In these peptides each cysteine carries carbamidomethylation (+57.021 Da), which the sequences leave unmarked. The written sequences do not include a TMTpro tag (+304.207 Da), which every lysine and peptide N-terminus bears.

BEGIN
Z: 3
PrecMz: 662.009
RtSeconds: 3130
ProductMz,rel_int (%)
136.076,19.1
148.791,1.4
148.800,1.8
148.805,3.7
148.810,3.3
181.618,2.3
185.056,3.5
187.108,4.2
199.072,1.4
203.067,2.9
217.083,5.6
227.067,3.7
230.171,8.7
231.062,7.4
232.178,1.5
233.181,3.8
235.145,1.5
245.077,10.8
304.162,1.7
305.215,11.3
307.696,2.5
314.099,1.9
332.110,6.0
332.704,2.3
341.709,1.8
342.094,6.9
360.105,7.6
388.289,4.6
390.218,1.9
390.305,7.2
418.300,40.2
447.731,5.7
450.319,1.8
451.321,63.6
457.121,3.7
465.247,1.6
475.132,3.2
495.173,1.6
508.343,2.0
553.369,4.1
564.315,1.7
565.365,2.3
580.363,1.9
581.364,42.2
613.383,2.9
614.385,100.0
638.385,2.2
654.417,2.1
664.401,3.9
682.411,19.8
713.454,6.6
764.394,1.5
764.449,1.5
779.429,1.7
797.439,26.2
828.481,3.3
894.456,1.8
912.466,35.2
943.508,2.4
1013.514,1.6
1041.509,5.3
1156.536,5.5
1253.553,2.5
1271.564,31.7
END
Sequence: LYTDDEDDVYK
Estimated probability: 99%
Mods: only the fixed ones
Matched intensity: 87%
Bond coverage: 10 of 10
Protein match: Secretogranin-2 (Scg2, Q03517)
Position in protein: 227-237
Protein's organism: Mus musculus
Stretches of unproven order: none
Peaks accounted for:
451.321,y1
614.385,y2
307.696,y2^2
713.454,y3
828.481,y4
943.508,y5
418.300,b1
581.364,b2
682.411,b3
797.439,b4
912.466,b5
1041.509,b6
1156.536,b7
1271.564,b8
664.401,b3-H2O
779.429,b4-H2O
894.456,b5-H2O
1253.553,b8-H2O
390.305,a1
553.369,a2
654.417,a3
1013.514,a6
199.072,int TD-H2O
203.067,int DD-CO
217.083,int TD
227.067,int DE-H2O
231.062,int DD
245.077,int DE
314.099,int TDD-H2O
332.110,int TDD
342.094,int DDE-H2O
360.105,int DDE
475.132,int DDED
495.173,int YTDD
136.076,imm(Y)
305.215,whole tag

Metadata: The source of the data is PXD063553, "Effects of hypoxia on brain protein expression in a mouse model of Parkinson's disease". Species sampled: Mus musculus. Sample conditions: strain: C57BL/6J; material: substantia nigra; extract: phosphopeptide enrichment (Fe-NTA); method: TMTpro multiplex, Orbitrap LC-MS/MS; mixed conditions: alpha-synuclein monomer or preformed fibril injection, normoxia (21% oxygen) or hypoxia (11% oxygen). Digestion was done with trypsin. Precursor fragmentation: HCD.